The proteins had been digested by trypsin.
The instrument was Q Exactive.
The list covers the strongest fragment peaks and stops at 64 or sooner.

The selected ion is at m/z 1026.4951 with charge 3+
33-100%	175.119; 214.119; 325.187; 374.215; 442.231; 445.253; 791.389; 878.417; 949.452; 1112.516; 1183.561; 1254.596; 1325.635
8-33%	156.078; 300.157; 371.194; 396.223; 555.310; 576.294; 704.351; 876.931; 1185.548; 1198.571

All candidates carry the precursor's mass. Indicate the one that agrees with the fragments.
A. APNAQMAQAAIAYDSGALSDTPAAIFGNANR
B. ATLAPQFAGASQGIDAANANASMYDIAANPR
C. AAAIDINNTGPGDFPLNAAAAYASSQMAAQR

AAAIDINNTGPGDFPLNAAAAYASSQMAAQR (C). Looking at matched b and y ions, we get 1 for A, 1 for B and 15 for C.

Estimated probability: 99%
Interpreted peaks:
| m/z | ion |
|---|---|
| 175.119 | y1 |
| 214.119 | b3 |
| 300.157 | AID internal |
| 325.187 | PLN internal |
| 371.194 | AAID internal |
| 374.215 | y3 |
| 396.223 | PLNA internal |
| 442.231 | b5 |
| 445.253 | y4 |
| 555.310 | b6 |
| 576.294 | y5 |
| 704.351 | y6 |
| 791.389 | y7 |
| 878.417 | y8 |
| 949.452 | y9 |
| 1112.516 | y10 |
| 1183.561 | y11 |
| 1254.596 | y12 |
| 1325.635 | y13 |